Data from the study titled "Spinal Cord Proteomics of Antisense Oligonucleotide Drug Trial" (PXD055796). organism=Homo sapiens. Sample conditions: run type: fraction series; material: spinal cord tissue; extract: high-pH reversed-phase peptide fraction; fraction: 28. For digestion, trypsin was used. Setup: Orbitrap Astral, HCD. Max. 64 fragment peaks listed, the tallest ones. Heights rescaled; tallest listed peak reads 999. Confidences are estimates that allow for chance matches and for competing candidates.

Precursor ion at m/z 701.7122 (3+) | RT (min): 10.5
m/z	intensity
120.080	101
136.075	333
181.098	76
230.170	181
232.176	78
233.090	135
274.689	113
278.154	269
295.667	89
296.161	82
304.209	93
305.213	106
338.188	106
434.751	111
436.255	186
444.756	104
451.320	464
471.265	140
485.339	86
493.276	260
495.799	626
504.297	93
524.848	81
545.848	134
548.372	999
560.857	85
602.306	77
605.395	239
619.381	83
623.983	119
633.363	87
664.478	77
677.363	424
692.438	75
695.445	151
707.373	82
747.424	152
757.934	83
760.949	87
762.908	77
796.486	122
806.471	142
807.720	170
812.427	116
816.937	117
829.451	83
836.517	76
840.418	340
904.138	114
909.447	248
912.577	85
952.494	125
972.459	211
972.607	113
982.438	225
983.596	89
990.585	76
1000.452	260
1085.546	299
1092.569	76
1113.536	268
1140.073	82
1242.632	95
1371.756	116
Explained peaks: 451.32 -> y1 | 548.37 -> y2 | 274.69 -> y2²⁺ | 695.45 -> y3 | 796.49 -> y4 | 990.59 -> y6 | 495.80 -> y6²⁺ | 436.26 -> b1 | 493.28 -> b2 | 677.36 -> b4 | 840.42 -> b5 | 1000.45 -> b6 | 1113.54 -> b7 | 982.44 -> b6-H2O | 812.43 -> a5 | 972.46 -> a6 | 1085.55 -> a7 | 296.16 -> PPT internal | 120.08 -> Imm-F | 136.08 -> Imm-Y | 305.21 -> cleaved tag
Best hit: [TMTpro]-MGPSYC[Carbamidomethyl]LPPTFPK[TMTpro] (confident, 99%)
Molecular formula: C85[13C]14H153N17[15N]4O24S2
Monoisotopic mass: 2102.1190 Da
Matched intensity: 54%
Bond coverage: 10 of 12
Protein's organism: Homo sapiens
Order taken from the database: P3-S4